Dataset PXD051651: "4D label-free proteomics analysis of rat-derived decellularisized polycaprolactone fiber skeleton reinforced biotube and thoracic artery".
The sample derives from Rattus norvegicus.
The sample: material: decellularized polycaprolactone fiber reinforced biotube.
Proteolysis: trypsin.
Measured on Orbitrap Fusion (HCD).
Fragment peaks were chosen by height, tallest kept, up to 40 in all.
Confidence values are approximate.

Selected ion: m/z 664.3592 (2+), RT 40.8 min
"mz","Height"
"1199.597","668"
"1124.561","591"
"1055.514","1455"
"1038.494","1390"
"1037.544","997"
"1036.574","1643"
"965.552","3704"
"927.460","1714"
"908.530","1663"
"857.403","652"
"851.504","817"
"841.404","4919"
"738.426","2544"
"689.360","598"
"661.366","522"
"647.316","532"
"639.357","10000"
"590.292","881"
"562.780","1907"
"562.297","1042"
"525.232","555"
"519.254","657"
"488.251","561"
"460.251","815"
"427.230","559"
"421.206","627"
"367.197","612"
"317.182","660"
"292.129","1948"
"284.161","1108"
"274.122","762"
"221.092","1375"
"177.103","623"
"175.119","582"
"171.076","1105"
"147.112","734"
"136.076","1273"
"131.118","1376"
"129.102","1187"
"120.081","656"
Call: YGAAGGLVPGGPGVR (prob. 0.99)
Modified residues: none; Molecular formula: C59H94N18O17; Theoretical neutral mass: 1326.7044 Da; Mass error: -0.4 ppm; Bond coverage: 8 of 14; Protein match: Elastin (Eln, Q99372); Taxon: Rattus norvegicus; Precursor neutral mass: 1326.704 Da
Fragment annotation:
- y1, 175.119
- y7, 639.357
- y8, 738.426
- y9, 851.504
- y10, 908.530
- y11, 965.552
- b2, 221.092
- b3, 292.129
- b7, 590.292
- b8, 689.360
- b3-H2O, 274.122
- a7, 562.297
- a8, 661.366
- Imm-Y, 136.076